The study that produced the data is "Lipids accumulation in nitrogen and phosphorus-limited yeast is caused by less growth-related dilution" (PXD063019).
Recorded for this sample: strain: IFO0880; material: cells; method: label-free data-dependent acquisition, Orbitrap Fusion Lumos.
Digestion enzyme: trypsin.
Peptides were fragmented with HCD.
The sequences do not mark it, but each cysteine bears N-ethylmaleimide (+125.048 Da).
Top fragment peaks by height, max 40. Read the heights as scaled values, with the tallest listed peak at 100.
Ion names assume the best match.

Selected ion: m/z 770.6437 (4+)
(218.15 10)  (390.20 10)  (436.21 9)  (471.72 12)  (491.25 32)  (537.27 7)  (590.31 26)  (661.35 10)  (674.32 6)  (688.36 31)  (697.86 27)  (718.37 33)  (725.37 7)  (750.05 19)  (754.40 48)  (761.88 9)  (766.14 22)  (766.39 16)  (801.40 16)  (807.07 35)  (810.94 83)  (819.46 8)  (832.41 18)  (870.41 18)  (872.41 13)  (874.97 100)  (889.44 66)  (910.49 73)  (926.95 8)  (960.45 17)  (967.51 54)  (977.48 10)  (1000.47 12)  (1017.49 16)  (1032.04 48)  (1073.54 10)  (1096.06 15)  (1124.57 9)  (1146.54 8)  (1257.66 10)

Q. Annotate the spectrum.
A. 218.15 -> y_2, 390.20 -> y_4, 436.21 -> b_9-H2O++, 471.72 -> b_10-H2O++, 491.25 -> y_5, 537.27 -> b_11++, 590.31 -> y_6, 661.35 -> y_7, 674.32 -> b_6, 688.36 -> b_20+++, 697.86 -> b_14++, 718.37 -> y_8, 750.05 -> b_22+++, 754.40 -> b_15++, 766.14 -> p-H2O++++, 766.39 -> p-NH3++++, 807.07 -> b_24+++, 810.94 -> b_16++, 832.41 -> y_9, 872.41 -> y_10-NH3, 874.97 -> b_17++, 889.44 -> y_10, 910.49 -> b_18++, 960.45 -> b_10, 967.51 -> b_19++, 1000.47 -> y_11-NH3, 1017.49 -> y_11, 1032.04 -> b_20++, 1073.54 -> b_11, 1096.06 -> b_21++, 1124.57 -> b_22++, 1146.54 -> y_12, 1257.66 -> b_13

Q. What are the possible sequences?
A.
1) RGPDTFAGSAILAHLLQANEQGNGAVTGDAK [secure, 99%]

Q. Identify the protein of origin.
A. Mitochondrial outer membrane transport complex Sam37/metaxin N-terminal domain-containing protein (FGENESH: predicted gene_7.91, A0A0K3CH45, Rhodotorula toruloides), residues 61 to 91 (other genes whose proteins hold it: 1).

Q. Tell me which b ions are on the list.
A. b6, b10, b11, b13, b14, b15, b16, b17, b18, b19, b20, b21, b22 and b24.